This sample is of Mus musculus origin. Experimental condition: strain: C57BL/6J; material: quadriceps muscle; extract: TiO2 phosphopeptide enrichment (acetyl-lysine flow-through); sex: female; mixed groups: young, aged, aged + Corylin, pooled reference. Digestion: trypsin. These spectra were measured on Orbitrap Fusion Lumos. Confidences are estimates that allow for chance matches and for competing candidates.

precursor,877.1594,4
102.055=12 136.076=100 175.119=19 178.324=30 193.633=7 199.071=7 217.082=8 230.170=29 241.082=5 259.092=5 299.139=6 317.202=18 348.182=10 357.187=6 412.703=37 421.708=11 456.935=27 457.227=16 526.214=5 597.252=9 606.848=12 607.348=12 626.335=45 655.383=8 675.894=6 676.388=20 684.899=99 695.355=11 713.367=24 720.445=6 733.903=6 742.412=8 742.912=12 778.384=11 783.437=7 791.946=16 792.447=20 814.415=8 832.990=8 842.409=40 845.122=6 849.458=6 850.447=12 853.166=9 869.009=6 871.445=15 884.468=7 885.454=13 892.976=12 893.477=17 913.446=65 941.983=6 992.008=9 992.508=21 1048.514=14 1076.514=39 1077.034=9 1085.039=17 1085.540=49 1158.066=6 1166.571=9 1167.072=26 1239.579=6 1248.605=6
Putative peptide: [TMT6plex]-SPPDSEAYYGET[Phospho]DSDVDGPATQEK[TMT6plex]PRR - more likely than not; or [TMT6plex]-SPPDSEAYYGETDS[Phospho]DVDGPATQEK[TMT6plex]PRR - less likely
Too few site-determining ions to place the modification firmly.
Protein: Synaptopodin 2-like protein (Synpo2l, Q8BWB1) | Location: 127-153 | Species: Mus musculus | Neutral mass: 3504.608 Da
Assigned peaks, taking the likeliest candidate:
E immonium: 102.055
Y immonium: 136.076
y(1): 175.119
int(SE-H2O): 199.071
int(SE): 217.082
intact tag: 230.170
b(1): 317.202
y(10)+++: 456.935
int(PPDSE): 526.214
int(PPDSEA): 597.252
b(4): 626.335
y(10)-H2O++: 675.894
y(10)-NH3++: 676.388
y(10)++: 684.899
b(5)-H2O: 695.355
b(5): 713.367
y(11)-NH3++: 733.903
y(11)++: 742.412
y(11)++ iso1: 742.912
y(12)-NH3++: 783.437
y(12)++: 791.946
y(12)++ iso1: 792.447
a(6): 814.415
b(6): 842.409
y(13)++: 849.458
y(14)-NH3++: 884.468
a(7): 885.454
y(14)++: 892.976
y(14)++ iso1: 893.477
b(7): 913.446
y(15)-NH3++: 941.983
y(16)-H3PO4++: 992.008
y(16)-H3PO4++ iso1: 992.508
a(8): 1048.514
b(8): 1076.514
y(18)-H3PO4++: 1085.039
y(19)-H3PO4++: 1166.571
b(9): 1239.579